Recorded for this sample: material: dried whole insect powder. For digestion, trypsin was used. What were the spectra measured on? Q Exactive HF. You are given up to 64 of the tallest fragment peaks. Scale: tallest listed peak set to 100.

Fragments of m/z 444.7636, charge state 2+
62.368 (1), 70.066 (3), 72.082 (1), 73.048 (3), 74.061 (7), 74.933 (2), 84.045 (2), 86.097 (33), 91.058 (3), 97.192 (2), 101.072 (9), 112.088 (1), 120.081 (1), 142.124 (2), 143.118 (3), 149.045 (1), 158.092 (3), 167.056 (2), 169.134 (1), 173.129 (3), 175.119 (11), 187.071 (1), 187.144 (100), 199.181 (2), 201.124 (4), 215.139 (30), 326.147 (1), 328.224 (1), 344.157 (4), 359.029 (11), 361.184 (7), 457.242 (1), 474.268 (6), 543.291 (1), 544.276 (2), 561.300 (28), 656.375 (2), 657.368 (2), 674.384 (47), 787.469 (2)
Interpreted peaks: a1 at 74.061; E-H2O immonium at 84.045; L/I immonium at 86.097; R-NH3 immonium at 112.088; y1-NH3 at 158.092; int LS-CO at 173.129; y1 at 175.119; int GE at 187.071; a2 at 187.144; int LS at 201.124; b2 at 215.139; b3 at 328.224; y3-NH3 at 344.157; y3 at 361.184; y4-NH3 at 457.242; y4 at 474.268; y5-H2O at 543.291; y5-NH3 at 544.276; y5 at 561.300; y6-H2O at 656.375; y6 at 674.384; y7 at 787.469
What it could be:
* TLLSLGER	99%
Chemical formula: C38H69N11O13; Monoisotopic mass: 887.5076 Da; Error: +5.6 ppm; Bonds covered: 6 of 7; Cleavage: one end was not made by the enzyme